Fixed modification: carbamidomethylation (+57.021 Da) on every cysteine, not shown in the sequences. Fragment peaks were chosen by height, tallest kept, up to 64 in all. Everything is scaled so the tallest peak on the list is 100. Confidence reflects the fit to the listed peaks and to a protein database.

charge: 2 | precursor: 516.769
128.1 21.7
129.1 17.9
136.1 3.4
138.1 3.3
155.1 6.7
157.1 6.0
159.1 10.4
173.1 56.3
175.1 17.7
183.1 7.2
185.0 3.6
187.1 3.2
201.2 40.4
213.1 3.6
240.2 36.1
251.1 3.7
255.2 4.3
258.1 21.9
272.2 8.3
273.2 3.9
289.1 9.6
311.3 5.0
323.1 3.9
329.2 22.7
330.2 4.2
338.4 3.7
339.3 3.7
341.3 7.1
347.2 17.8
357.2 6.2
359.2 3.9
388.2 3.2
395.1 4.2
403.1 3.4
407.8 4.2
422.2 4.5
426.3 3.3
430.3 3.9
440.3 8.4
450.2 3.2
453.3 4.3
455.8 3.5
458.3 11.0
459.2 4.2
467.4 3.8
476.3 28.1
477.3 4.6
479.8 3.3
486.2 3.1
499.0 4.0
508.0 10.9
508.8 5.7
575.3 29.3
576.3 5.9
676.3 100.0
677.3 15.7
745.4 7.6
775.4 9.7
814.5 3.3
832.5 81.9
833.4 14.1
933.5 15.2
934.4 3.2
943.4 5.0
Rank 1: VTGVTVEGDR
Estimated confidence: confident
Formula: C42H73N13O17
Calculated mass: 1031.5247 Da
Intensity explained: 75%
Bonds covered: 8 of 9
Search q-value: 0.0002
Measured neutral mass: 1031.523 Da
Order not fixed by the main ion series: G8-D9
Fragment matches: 175.1 is y1, 347.2 is y3, 476.3 is y4, 575.3 is y5, 676.3 is y6, 775.4 is y7, 832.5 is y8, 933.5 is y9, 201.2 is b2, 258.1 is b3, 357.2 is b4, 458.3 is b5, 157.1 is y1-H2O, 272.2 is y2-H2O, 814.5 is y8-H2O, 183.1 is b2-H2O, 240.2 is b3-H2O, 339.3 is b4-H2O, 440.3 is b5-H2O, 173.1 is a2, 430.3 is a5, 329.2 is a4 or y3-H2O, 508.0 is parent-H2O^2, 477.3 is y4 iso1, 576.3 is y5 iso1, 677.3 is y6 iso1, 833.4 is y8 iso1, 934.4 is y9 iso1

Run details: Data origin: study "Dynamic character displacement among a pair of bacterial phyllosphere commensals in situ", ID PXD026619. Species listed for the study: Rhizobium sp. Leaf68 and Sphingomonas sp. Leaf257. The proteins had been digested by trypsin. The spectra come from Orbitrap Fusion, and fragmentation was by HCD. MS2 resolution: low (0.5 m/z tolerance).